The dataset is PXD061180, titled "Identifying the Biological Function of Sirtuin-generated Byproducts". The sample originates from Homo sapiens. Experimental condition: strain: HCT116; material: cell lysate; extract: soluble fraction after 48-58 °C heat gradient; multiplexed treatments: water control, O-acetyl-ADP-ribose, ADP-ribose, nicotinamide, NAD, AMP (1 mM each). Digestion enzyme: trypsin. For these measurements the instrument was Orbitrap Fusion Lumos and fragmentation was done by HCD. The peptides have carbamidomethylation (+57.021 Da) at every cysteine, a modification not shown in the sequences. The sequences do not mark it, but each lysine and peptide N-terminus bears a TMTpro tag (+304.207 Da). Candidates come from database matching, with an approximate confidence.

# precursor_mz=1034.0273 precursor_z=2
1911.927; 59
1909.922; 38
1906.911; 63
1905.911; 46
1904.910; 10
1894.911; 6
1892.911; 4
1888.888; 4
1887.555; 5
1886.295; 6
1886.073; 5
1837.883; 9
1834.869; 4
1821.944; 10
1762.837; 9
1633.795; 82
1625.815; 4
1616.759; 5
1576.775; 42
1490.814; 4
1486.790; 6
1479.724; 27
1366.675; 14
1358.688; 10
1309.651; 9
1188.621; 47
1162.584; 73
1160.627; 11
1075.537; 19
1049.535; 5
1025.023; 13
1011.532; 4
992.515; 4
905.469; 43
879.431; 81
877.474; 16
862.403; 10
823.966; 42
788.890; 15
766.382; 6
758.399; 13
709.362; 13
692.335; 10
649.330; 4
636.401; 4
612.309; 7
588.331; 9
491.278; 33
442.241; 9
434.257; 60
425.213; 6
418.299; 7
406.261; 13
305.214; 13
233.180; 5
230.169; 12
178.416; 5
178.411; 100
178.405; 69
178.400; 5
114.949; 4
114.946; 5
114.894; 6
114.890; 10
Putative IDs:
- EGPP(+15.99)GFP(+15.99)GLP(+15.99)GPP(+15.99)GPP(+15.99)GR	70%
Neutral mass: 2066.040 Da
Fragment ions:
1911.927; 59 (?)
1909.922; 38 (?)
1906.911; 63 (?)
1905.911; 46 (?)
1904.910; 10 (?)
1894.911; 6 (?)
1892.911; 4 (?)
1888.888; 4 (?)
1887.555; 5 (?)
1886.295; 6 (?)
1886.073; 5 (?)
1837.883; 9 (?)
1834.869; 4 (?)
1821.944; 10 (?)
1762.837; 9 (?)
1633.795; 82 (y17)
1625.815; 4 (b14)
1616.759; 5 (y17-NH3)
1576.775; 42 (y16)
1490.814; 4 (?)
1486.790; 6 (?)
1479.724; 27 (y15)
1366.675; 14 (y14)
1358.688; 10 (b11)
1309.651; 9 (y13)
1188.621; 47 (b9)
1162.584; 73 (y12)
1160.627; 11 (a9)
1075.537; 19 (b8)
1049.535; 5 (y11)
1025.023; 13 (precursor-H2O++)
1011.532; 4 (?)
992.515; 4 (y10)
905.469; 43 (b6)
879.431; 81 (y9)
877.474; 16 (a6)
862.403; 10 (y9-NH3)
823.966; 42 (?)
788.890; 15 (y16++)
766.382; 6 (y8)
758.399; 13 (b5)
709.362; 13 (y7)
692.335; 10 (y7-NH3)
649.330; 4 (?)
636.401; 4 (?)
612.309; 7 (y6)
588.331; 9 (b3)
491.278; 33 (b2)
442.241; 9 (y4)
434.257; 60 (b1)
425.213; 6 (y4-NH3)
418.299; 7 (?)
406.261; 13 (a1)
305.214; 13 (cleaved tag)
233.180; 5 (?)
230.169; 12 (?)
178.416; 5 (?)
178.411; 100 (?)
178.405; 69 (?)
178.400; 5 (?)
114.949; 4 (?)
114.946; 5 (?)
114.894; 6 (?)
114.890; 10 (?)